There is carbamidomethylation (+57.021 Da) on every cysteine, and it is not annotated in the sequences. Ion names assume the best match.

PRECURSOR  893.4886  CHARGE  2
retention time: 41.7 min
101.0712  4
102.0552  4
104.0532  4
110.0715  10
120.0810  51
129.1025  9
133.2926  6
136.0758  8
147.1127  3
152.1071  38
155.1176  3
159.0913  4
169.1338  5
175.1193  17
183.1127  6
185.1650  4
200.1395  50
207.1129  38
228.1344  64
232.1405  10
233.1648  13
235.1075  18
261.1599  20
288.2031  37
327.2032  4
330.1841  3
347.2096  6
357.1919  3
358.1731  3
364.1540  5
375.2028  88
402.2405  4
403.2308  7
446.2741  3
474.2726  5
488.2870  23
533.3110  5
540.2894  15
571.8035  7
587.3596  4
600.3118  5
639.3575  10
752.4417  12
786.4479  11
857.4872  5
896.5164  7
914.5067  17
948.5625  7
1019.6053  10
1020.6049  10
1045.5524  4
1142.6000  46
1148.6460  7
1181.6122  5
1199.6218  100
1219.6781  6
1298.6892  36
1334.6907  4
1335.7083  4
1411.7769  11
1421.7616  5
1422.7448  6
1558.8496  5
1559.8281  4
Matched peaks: 175.1193 -> y1 +R, 232.1405 -> y2 +G, 446.2741 -> y4 +TI, 786.4479 -> y7 +GK[+68.0262]S, 857.4872 -> y8 +A, 914.5067 -> y9 +G, 1045.5524 -> y10 +M, 1142.6000 -> y11 +P, 571.8035 -> y11²⁺, 1199.6218 -> y12 +G, 600.3118 -> y12²⁺, 1298.6892 -> y13 +V, 1411.7769 -> y14 +L, 1558.8496 -> y15 +F, 228.1344 -> b2 +NI, 375.2028 -> b3 +F, 488.2870 -> b4 +L, 587.3596 -> b5 +V, 1181.6122 -> y12-H2O, 357.1919 -> b3-H2O, 358.1731 -> b3-NH3, 200.1395 -> a2, 347.2096 -> a3, 233.1648 -> internal IF-CO, 261.1599 -> internal IF, 104.0532 -> immonium M, 120.0810 -> immonium F
Plausible peptides: {"NIFLVGPMGAGK[+68.0262]STIGR": "confident"}
Molecular formula: C80H132N22O22S | Monoisotopic mass: 1784.9607 Da | Mass error: +1.1 ppm | Bond coverage: 12 of 16 | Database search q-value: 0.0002 | Protein: Shikimate kinase 1 (aroK, P0A6D9) | Position in protein: 6-22 | Protein's organism: Escherichia coli

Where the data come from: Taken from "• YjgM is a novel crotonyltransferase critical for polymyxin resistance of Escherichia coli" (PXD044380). The analysed material came from Escherichia coli. Proteins were cut into peptides with trypsin. For these measurements the instrument was Q Exactive and fragmentation was done by HCD.